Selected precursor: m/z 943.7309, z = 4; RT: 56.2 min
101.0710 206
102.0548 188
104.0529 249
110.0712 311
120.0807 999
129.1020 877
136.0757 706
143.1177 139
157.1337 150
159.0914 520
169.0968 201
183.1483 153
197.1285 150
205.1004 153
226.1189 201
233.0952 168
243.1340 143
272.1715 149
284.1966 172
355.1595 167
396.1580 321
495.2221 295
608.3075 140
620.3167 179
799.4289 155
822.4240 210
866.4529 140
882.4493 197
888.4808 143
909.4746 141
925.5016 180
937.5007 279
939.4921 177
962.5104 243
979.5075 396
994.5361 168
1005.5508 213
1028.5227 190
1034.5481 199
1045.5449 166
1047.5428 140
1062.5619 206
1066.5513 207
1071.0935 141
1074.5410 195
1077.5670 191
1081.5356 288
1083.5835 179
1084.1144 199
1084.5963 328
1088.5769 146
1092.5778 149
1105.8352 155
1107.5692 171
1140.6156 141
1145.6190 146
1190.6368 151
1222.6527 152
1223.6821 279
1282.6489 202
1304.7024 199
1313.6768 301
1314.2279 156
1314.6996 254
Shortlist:
1. TMYVIPFCMGPLDSPLAKIGIEITDSPYVVTNMR (60%)
2. anything else (40%)
Peak assignments:
ion	m/z
imm E	102.0548
imm M	104.0529
imm F	120.0807
imm Y	136.0757
a2	205.1004
b2	233.0952
internal-IGI	284.1966
b3	396.1580
b4	495.2221
b5	608.3075
y5	620.3167
y7	882.4493
y8	979.5075
y9	1066.5513

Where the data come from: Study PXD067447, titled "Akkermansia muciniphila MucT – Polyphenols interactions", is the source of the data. Sample species: Akkermansia muciniphila ATCC BAA-835. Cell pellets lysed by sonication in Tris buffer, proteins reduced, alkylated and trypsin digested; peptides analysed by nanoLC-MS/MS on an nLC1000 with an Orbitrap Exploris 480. The peptides come from proteins digested with trypsin. MS/MS on Orbitrap Exploris 480, fragmentation by HCD.